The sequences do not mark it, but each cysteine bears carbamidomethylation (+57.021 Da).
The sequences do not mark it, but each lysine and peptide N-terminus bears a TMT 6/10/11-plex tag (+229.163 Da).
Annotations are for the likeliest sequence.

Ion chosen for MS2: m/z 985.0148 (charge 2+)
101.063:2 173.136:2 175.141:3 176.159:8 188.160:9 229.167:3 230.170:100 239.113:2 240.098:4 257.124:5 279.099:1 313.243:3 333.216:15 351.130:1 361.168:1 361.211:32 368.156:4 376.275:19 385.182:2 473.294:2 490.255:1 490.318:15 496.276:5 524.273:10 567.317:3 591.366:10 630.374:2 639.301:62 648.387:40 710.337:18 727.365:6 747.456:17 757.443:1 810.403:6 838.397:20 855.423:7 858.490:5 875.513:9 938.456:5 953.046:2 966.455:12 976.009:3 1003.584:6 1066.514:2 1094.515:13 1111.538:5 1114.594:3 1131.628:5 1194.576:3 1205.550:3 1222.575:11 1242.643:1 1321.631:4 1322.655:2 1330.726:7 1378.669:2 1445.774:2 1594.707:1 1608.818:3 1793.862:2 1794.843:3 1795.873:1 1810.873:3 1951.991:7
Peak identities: 376.275 [y1 +K], 490.318 [y2 +N], 591.366 [y3 +T], 648.387 [y4 +G], 747.456 [y5 +V], 875.513 [y6 +Q], 1131.628 [y8 +QQ], 1330.726 [y10 +AQ], 1608.818 [y12 +YD], 361.211 [b1 +M], 524.273 [b2 +Y], 639.301 [b3 +D], 710.337 [b4 +A], 838.397 [b5 +Q], 966.455 [b6 +Q], 1094.515 [b7 +Q], 1222.575 [b8 +Q], 1321.631 [b9 +V], 1378.669 [b10 +G], 473.294 [y2-17], 630.374 [y4-18], 858.490 [y6-17], 1205.550 [b8-17], 333.216 [a1], 496.276 [a2], 810.403 [a5], 938.456 [a6], 1066.514 [a7], 1194.576 [a8], 976.009 [parent-18(2+)], 257.124 [internal QQ], 279.099 [internal YD], 385.182 [internal QQQ], 230.170 [intact tag]
Matches:
1. MYDAQQQQVGTNK - secure
Mods: only the fixed ones; Formula: C78[13C]8H139N21[15N]2O27S; Error: +0.5 ppm; Bond coverage: 12 of 12; From protein: Prolow-density lipoprotein receptor-related protein 1 (LRP1, Q07954); Neutral mass: 1968.015 Da; Residues whose order the peaks leave open: none

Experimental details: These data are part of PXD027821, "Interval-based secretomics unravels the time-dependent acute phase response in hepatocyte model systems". The sample derives from Homo sapiens. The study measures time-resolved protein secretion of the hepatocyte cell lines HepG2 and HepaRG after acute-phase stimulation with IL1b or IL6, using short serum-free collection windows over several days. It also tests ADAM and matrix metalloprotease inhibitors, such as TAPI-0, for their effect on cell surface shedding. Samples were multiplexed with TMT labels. For digestion, trypsin was used. Instrument of acquisition: Q Exactive.